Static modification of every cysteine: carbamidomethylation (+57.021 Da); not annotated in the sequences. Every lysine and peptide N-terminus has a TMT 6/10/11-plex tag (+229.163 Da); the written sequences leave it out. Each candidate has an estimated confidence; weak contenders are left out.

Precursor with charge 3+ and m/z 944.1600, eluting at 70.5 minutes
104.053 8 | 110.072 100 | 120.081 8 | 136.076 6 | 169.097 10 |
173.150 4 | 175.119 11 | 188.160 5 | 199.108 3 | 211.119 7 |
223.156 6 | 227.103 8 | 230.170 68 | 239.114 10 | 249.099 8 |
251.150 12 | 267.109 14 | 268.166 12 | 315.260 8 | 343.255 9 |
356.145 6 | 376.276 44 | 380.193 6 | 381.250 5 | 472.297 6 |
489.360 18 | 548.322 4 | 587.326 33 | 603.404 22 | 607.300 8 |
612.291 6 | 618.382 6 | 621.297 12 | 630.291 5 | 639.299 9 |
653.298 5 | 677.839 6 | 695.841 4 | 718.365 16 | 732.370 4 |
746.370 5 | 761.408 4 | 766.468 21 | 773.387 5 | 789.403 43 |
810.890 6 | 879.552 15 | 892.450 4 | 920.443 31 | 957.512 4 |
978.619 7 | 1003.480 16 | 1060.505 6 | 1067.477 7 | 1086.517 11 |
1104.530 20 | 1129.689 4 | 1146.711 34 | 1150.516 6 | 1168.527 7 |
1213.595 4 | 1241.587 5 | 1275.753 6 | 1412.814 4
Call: IEDMAMM[Oxidation]THLHEPAVLYNLK [fairly high, 90%]
Mods: oxidation on M7
Bond coverage: 18 of 19
Neutral mass: 2829.458 Da
Order taken from the database: P13-A14
Marked peaks: 376.276 y1, 489.360 y2, 603.404 y3, 766.468 y4, 879.552 y5, 978.619 y6, 1146.711 y8, 1275.753 y9, 1412.814 y10, 343.255 b1, 472.297 b2, 587.326 b3, 718.365 b4, 789.403 b5, 920.443 b6, 1067.477 b7, 1168.527 b8, 653.298 b9++, 1129.689 y8-NH3, 1003.480 b7-CH4SO, 1104.530 b8-CH4SO, 1150.516 b8-H2O, 1241.587 b9-CH4SO, 315.260 a1, 761.408 a5, 892.450 a6, 169.097 internal PA, 199.108 internal EP-CO, 211.119 internal TH-CO, 223.156 internal HL-CO, 227.103 internal EP, 239.114 internal TH, 249.099 internal HE-H2O, 251.150 internal HL, 267.109 internal HE, 268.166 internal PAV, 380.193 internal LHE, 381.250 internal PAVL, 104.053 imm M, 110.072 imm H, 136.076 imm Y, 230.170 tag ion

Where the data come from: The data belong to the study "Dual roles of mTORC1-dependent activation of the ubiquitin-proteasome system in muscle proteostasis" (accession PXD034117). Derived from Mus musculus. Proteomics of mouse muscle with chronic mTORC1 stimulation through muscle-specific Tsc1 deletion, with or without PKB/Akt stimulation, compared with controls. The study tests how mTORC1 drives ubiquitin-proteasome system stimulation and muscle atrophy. Protease for the digest: trypsin. The instrument was Q Exactive HF.